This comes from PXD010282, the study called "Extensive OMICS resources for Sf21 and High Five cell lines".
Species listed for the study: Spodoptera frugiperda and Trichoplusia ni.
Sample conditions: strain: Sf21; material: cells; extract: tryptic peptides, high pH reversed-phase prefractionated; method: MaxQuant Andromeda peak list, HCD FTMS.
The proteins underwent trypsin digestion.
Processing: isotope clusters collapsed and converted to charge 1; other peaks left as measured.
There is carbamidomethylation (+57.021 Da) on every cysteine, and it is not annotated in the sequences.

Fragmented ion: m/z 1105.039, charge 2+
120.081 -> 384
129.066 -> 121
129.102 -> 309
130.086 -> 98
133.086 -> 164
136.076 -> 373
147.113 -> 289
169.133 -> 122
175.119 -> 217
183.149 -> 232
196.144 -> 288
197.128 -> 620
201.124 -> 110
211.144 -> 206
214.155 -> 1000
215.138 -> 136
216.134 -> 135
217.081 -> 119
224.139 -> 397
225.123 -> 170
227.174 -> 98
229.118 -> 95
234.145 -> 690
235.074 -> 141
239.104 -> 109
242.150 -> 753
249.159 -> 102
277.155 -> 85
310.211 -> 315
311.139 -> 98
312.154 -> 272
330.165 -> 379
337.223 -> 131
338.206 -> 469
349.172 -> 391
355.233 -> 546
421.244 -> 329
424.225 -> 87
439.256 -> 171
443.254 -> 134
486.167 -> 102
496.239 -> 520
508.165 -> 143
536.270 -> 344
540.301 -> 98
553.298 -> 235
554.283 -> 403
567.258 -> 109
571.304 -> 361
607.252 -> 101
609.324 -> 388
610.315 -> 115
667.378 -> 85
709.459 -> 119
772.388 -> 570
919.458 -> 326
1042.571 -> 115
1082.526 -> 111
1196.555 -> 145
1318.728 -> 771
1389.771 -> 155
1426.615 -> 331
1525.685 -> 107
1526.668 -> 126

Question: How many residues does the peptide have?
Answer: It has 18 residues.

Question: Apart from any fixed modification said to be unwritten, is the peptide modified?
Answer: The answer is no.

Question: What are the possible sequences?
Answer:
1. QLLTDLVDDNYFYLFDSK: secure, 99%

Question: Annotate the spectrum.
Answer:
214.155 → a2
242.150 → b2
234.145 → y2
197.128 → LT-H2O internal
772.388 → y6
355.233 → b3
496.239 → y4
338.206 → b3-NH3
554.283 → b5-NH3
224.139 → b2-H2O
349.172 → y3
609.324 → y5
120.081 → imm(F)
330.165 → LTD internal
136.076 → imm(Y)
571.304 → b5
1426.615 → y11
919.458 → y7
129.102 → y1-H2O
147.113 → y1
312.154 → LTD-H2O internal
553.298 → b5-H2O
439.256 → b4-NH3
225.123 → b2-NH3
1196.555 → y9
508.165 → DDNY internal
215.138 → LT internal
216.134 → y2-H2O
337.223 → b3-H2O
217.081 → TD internal
1082.526 → y8
201.124 → DL-CO internal
1525.685 → y12
249.159 → YL-CO internal
227.174 → LL internal
311.139 → YF internal
130.086 → y1-NH3
229.118 → DL internal
424.225 → FYL internal
277.155 → YL internal

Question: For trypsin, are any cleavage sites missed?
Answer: It has none.

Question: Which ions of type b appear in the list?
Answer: b2, b3 and b5.

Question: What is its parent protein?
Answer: Pre-mRNA-processing-splicing factor 8 (LOC118269132, A0A9R0F178, Spodoptera frugiperda), residues 272 to 289 (shared; other genes: 2).